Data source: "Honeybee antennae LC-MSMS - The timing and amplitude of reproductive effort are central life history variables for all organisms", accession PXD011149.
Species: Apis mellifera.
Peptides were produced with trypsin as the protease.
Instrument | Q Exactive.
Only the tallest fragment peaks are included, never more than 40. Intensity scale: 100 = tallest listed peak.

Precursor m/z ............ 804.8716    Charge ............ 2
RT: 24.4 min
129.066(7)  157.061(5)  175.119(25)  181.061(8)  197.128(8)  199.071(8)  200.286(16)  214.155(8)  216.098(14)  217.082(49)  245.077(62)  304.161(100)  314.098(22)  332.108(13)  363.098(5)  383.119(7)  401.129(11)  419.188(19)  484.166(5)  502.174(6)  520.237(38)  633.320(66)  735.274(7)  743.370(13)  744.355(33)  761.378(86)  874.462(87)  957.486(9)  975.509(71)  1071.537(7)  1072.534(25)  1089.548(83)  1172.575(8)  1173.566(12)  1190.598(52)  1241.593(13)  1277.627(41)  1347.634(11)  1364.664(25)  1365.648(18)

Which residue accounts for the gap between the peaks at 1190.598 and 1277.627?
The gap amounts to 87.029; the matching residue is serine (S) at residue mass 87.032.

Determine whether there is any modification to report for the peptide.
Modifications to report: none.

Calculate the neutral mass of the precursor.
From (m/z − 1.00728) × 2 we get 1607.729 Da.

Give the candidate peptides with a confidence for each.
DESSTNTLQLTDER
Estimated probability: 99%

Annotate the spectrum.
304.161 y2, 874.462 y7, 761.378 y6, 1089.548 y9, 975.509 y8, 633.320 y5, 245.077 b2, 1190.598 y10, 217.082 a2, 1277.627 y11, 520.237 y4, 744.355 y6-17, 175.119 y1, 1364.664 y12, 1072.534 y9-17, 314.098 b3-18, 419.188 y3, 216.098 internal TN, 332.108 b3, 743.370 y6-18, 1173.566 y10-17, 1347.634 y12-17, 401.129 b4-18, 1071.537 y9-18, 735.274 b7, 502.174 b5-18

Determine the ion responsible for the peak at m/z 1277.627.
m/z 1277.627, ion y11, the last 11 residues (STNTLQLTDER), charge 1+.